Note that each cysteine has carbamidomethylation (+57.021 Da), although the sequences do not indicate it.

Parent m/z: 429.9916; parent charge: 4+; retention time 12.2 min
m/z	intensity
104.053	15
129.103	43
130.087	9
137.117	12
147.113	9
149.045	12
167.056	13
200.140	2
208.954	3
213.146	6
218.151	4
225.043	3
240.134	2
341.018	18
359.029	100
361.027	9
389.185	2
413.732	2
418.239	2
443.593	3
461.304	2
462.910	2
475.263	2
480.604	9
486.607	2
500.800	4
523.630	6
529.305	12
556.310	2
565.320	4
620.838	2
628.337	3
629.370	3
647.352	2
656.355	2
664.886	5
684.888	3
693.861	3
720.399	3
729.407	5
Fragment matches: 104.053 immonium M | 129.103 y1-H2O | 130.087 y1-NH3 | 147.113 y1 | 200.140 y2-H2O | 218.151 y2 | 389.185 b3 | 443.593 y11+++ | 462.910 b11+++ | 486.607 y12+++ | 500.800 y8++ | 529.305 y13+++ | 556.310 b9-H2O++ | 629.370 y10++ | 664.886 y11++ | 693.861 b11++ | 720.399 y12-H2O++ | 729.407 y12++
Putative IDs:
- MKEAKEKRQEQIAK (99%)
Modifications: none
Calculated mass: 1715.9352 Da
Intensity explained: 37%
Bond coverage: 8 of 13
Organism: Homo sapiens
Measured neutral mass: 1715.937 Da

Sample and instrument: The sample was prepared from Homo sapiens. Digest: trypsin. Fragmentation technique: HCD.